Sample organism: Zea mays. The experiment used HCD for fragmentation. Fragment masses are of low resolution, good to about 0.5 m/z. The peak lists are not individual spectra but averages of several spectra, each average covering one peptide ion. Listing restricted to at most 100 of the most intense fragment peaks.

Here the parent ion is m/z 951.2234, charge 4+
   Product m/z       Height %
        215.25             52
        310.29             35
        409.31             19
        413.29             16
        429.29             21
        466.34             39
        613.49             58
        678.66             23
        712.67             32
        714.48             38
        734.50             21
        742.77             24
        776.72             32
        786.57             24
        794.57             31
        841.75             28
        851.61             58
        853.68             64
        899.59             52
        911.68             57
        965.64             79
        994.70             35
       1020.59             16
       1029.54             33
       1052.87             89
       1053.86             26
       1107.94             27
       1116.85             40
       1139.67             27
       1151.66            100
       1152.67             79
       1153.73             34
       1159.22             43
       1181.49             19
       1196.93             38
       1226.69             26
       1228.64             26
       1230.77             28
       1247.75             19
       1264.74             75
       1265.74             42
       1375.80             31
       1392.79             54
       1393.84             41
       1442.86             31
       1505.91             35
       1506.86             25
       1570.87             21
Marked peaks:
- y(3) +YVK, 409.31
- y(4) +G, 466.34
- y(5) +F, 613.49
- y(6) +T, 714.48
- y(7) +H, 851.61
- y(8) +N, 965.64
- y(9) +W, 1151.66
- y(10) +L, 1264.74
- y(11) +Q, 1392.79
- y(12) +L, 1505.91
- y(18)(2+), 1052.87
- y(19)(2+) +Q, 1116.85
- y(30)(3+), 1159.22
- b(2) +LT, 215.25
- b(10), 1139.67
- b(11) +S, 1226.69
- b(13) +SE, 1442.86
- b(14) +Q, 1570.87
- b(16)(2+) +QV, 899.59
- y(10)-17, 1247.75
- y(11)-17, 1375.80
- b(3)-18, 310.29
- b(9)-18, 1020.59
- y(31)(3+) or b(22)-18(2+), 1196.93
- y(9) M+1, 1152.67
- y(10) M+1, 1265.74
- y(11) M+1, 1393.84
- y(12) M+1, 1506.86
Leading candidate: LTISEQQHTTSSEQQVALDAELQLWNHTFGYVK - 99%
Elemental formula: C168H257N45O56 | Calculated mass: 3800.8646 Da